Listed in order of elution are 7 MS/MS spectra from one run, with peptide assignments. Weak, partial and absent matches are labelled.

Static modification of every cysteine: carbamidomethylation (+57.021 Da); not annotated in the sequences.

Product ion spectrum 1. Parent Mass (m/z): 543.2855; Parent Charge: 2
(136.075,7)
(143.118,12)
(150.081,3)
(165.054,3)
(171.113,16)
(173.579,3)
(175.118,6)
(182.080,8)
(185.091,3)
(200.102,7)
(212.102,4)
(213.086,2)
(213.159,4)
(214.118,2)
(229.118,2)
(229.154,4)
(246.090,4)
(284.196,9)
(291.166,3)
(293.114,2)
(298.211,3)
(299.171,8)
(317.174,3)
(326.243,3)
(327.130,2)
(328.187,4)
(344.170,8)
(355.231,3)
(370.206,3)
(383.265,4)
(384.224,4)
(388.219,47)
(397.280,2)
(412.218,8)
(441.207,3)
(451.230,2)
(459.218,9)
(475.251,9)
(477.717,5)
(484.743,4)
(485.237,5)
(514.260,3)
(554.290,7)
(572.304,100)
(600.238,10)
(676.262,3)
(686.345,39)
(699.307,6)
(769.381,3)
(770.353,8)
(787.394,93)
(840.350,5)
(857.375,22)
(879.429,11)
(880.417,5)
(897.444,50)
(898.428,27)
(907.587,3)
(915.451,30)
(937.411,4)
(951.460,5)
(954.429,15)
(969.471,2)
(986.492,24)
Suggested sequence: VAQTNPSPGSK
Confidence: 99%
Intensity explained: 70%
Annotated peaks: 143.118 (a2) | 171.113 (b2) | 185.091 (internal PS) | 200.102 (internal AQ) | 212.102 (internal NP) | 291.166 (y3) | 299.171 (b3) | 370.206 (y4-H2O) | 388.219 (y4) | 441.207 (internal QTNP) | 475.251 (y5) | 484.743 (y10-H2O^2) | 485.237 (y10-NH3^2) | 514.260 (b5) | 554.290 (y6-H2O) | 572.304 (y6) | 686.345 (y7) | 769.381 (y8-H2O) | 787.394 (y8) | 897.444 (y9-H2O) | 898.428 (y9-NH3) | 915.451 (y9) | 969.471 (y10-NH3) | 986.492 (y10)

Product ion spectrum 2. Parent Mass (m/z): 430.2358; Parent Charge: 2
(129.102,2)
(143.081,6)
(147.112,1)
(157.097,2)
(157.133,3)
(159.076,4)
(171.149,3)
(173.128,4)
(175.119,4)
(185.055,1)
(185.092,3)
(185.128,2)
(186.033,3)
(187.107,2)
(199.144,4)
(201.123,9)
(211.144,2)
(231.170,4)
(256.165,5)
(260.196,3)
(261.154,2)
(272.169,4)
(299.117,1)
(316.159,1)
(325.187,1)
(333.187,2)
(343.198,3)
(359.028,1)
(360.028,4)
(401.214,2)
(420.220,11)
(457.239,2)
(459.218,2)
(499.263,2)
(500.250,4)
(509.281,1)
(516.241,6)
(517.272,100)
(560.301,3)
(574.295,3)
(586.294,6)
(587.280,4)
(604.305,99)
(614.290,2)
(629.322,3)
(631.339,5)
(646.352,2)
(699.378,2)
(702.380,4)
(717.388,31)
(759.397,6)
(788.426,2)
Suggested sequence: AAISPSTGR
Confidence: 99%
Intensity explained: 80% | Organism: Schaalia odontolytica
Annotated peaks: 143.081 (b2) | 157.097 (internal SP-CO) | 157.133 (internal AI-CO) | 159.076 (internal TG) | 173.128 (internal IS-CO) | 175.119 (y1) | 185.092 (internal SP) | 185.128 (internal AI) | 201.123 (internal IS) | 256.165 (b3) | 316.159 (y3-NH3) | 325.187 (b4-H2O) | 333.187 (y3) | 343.198 (b4) | 420.220 (y4) | 499.263 (y5-H2O) | 500.250 (y5-NH3) | 517.272 (y5) | 586.294 (y6-H2O) | 587.280 (y6-NH3) | 604.305 (y6) | 699.378 (y7-H2O) | 717.388 (y7) | 788.426 (y8)

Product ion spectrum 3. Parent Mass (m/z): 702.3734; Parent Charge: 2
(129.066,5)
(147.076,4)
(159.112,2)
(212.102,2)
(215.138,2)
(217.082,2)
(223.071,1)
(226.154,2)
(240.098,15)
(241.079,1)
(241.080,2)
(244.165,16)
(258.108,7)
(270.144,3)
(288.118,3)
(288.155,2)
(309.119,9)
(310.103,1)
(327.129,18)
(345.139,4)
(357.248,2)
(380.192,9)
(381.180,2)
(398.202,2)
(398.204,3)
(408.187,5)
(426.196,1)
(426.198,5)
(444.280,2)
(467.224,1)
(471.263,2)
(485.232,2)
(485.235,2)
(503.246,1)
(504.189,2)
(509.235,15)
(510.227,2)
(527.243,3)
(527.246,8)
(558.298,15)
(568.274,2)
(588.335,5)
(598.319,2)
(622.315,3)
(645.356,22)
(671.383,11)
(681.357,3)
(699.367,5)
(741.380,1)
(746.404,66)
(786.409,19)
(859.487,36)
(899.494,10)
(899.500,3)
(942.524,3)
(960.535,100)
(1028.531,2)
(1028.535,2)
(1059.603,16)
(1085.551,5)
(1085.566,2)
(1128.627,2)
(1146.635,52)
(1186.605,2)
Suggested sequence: EQSVTITGGSSLPK
Confidence: 99%
Intensity explained: 70%
Annotated peaks: 215.138 (internal TI) | 226.154 (y2-H2O) | 240.098 (b2-H2O) | 241.080 (b2-NH3) | 244.165 (y2) | 258.108 (b2) | 270.144 (internal SVT-H2O) | 288.155 (internal SVT) | 327.129 (b3-H2O) | 345.139 (b3) | 357.248 (y3) | 426.198 (b4-H2O) | 444.280 (y4) | 527.246 (b5-H2O) | 588.335 (y6) | 645.356 (y7) | 741.380 (b7-H2O) | 746.404 (y8) | 859.487 (y9) | 942.524 (y10-H2O) | 960.535 (y10) | 1059.603 (y11) | 1128.627 (y12-H2O) | 1146.635 (y12)

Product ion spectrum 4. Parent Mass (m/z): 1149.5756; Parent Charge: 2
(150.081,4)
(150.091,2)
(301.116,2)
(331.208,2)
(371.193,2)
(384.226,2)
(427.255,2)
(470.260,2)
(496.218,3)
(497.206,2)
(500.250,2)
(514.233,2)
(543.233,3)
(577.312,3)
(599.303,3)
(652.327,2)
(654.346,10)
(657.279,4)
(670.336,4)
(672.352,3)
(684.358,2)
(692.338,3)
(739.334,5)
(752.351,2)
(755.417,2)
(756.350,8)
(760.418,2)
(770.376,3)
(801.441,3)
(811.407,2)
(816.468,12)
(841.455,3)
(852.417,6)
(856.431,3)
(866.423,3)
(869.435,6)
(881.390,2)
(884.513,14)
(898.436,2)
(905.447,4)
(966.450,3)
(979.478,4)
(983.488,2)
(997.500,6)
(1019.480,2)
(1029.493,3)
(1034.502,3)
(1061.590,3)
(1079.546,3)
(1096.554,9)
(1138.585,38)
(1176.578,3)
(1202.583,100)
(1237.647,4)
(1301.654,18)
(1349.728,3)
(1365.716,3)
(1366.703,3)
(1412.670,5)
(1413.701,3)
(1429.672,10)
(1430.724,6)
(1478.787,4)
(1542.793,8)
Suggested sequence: VNQGDLEIQVPAENVDM(+15.99)VGVR
Confidence: 99%
Intensity explained: 66%
Annotated peaks: 301.116 (internal QGD) | 331.208 (y3) | 371.193 (internal EIQ) | 470.260 (internal EIQV) | 496.218 (b5-H2O) | 497.206 (b5-NH3) | 514.233 (b5) | 577.312 (y5) | 692.338 (y6) | 739.334 (b7-NH3) | 756.350 (b7) | 841.455 (y8-CH4SO) | 852.417 (b8-NH3) | 869.435 (b8) | 905.447 (y8) | 979.478 (b9-H2O) | 997.500 (b9) | 1034.502 (y9) | 1079.546 (b10-NH3) | 1096.554 (b10) | 1138.585 (y11-CH4SO) | 1176.578 (b11-NH3) | 1202.583 (y11) | 1237.647 (y12-CH4SO) | 1301.654 (y12) | 1365.716 (y13-CH4SO) | 1412.670 (y13-NH3) | 1478.787 (y14-CH4SO) | 1542.793 (y14)

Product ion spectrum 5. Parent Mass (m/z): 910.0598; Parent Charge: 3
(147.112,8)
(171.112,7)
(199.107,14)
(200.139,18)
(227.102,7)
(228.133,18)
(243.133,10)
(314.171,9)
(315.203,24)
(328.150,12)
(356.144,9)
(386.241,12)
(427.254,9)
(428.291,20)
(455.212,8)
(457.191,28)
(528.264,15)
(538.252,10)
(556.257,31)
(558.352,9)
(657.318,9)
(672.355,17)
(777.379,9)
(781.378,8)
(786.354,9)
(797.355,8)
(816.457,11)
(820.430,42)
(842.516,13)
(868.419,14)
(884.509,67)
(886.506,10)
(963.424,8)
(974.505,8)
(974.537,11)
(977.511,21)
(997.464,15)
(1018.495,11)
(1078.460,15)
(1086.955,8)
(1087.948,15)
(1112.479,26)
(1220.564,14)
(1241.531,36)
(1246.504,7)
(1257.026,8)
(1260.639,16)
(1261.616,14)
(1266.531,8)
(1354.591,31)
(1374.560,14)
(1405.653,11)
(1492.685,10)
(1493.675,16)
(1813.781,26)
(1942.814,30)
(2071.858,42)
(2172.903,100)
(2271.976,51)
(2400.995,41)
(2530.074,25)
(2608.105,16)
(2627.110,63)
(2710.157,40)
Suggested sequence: TPEEVTEESDEQIEDESHEEAPAK
Confidence: 99%
Intensity explained: 64% | Organism: Schaalia odontolytica
Annotated peaks: 147.112 (y1) | 171.112 (a2) | 199.107 (b2) | 200.139 (y2-H2O) | 227.102 (internal PE) | 243.133 (internal IE) | 315.203 (y3) | 328.150 (b3) | 356.144 (internal PEE) | 386.241 (y4) | 455.212 (internal PEEV) | 457.191 (b4) | 528.264 (a5) | 538.252 (b5-H2O) | 556.257 (b5) | 657.318 (b6) | 781.378 (y7) | 786.354 (b7) | 797.355 (y14-H2O^2) | 868.419 (y8) | 997.464 (y9) | 1078.460 (y19-NH3^2) | 1086.955 (y19^2) | 1112.479 (y10) | 1241.531 (y11) | 1246.504 (b11) | 1257.026 (y22-NH3^2) | 1354.591 (y12) | 1374.560 (b12) | 1813.781 (y16) | 1942.814 (y17) | 2071.858 (y18) | 2172.903 (y19) | 2271.976 (y20) | 2400.995 (y21) | 2530.074 (y22) | 2627.110 (y23)

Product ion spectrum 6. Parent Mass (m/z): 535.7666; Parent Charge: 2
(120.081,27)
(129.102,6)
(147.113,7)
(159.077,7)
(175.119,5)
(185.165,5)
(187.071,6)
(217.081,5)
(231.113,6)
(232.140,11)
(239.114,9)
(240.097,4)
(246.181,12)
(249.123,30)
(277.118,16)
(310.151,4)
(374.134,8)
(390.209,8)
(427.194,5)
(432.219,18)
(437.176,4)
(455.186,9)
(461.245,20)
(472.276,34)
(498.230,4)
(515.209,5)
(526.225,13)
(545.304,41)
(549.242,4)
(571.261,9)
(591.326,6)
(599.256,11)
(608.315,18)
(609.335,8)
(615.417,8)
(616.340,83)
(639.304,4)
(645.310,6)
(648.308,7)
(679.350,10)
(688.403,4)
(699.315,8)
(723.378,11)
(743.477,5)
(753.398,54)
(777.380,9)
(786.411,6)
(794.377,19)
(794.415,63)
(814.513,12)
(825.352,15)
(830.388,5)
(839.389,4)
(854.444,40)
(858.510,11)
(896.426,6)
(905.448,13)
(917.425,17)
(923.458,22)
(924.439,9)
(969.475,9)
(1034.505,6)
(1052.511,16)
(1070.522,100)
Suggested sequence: TDTHAIAEGR
Confidence: 99%
Intensity explained: 43% | Organism: Schaalia odontolytica
Annotated peaks: 175.119 (y1) | 217.081 (b2) | 232.140 (y2) | 310.151 (internal THA) | 427.194 (a4) | 432.219 (y4) | 437.176 (b4-H2O) | 455.186 (b4) | 498.230 (a5) | 526.225 (b5) | 545.304 (y5) | 616.340 (y6) | 639.304 (b6) | 753.398 (y7) | 839.389 (b8) | 854.444 (y8) | 969.475 (y9) | 1070.522 (precursor)

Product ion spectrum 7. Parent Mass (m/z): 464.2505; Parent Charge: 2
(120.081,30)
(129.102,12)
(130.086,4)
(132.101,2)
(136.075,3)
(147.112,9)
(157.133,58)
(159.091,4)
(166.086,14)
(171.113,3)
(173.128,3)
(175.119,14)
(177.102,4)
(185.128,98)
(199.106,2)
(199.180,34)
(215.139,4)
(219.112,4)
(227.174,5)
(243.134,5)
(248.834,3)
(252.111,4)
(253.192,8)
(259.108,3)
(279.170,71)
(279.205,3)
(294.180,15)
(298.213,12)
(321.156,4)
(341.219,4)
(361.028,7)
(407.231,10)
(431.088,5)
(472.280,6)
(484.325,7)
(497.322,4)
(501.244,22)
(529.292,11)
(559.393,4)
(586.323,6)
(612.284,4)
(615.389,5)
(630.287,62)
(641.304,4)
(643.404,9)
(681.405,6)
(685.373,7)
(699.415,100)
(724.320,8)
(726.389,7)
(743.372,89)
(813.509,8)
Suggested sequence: ALIEYYR
Confidence: 80%
Annotated peaks: 136.075 (Y immonium) | 157.133 (a2) | 175.119 (y1) | 185.128 (b2) | 199.180 (internal LI-CO) | 215.139 (internal IE-CO) | 227.174 (internal LI) | 243.134 (internal IE) | 298.213 (b3) | 321.156 (y2-NH3) | 501.244 (y3) | 630.287 (y4) | 743.372 (y5)

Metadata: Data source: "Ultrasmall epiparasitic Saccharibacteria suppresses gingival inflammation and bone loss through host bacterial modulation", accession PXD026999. Species sampled: Schaalia odontolytica. Sample details: material: cell wall; medium: brain heart infusion (BHI) broth; time: 24 h growth; extract: mutanolysin-released cell wall proteins. Proteins were digested with trypsin. MS instrument: Orbitrap Fusion.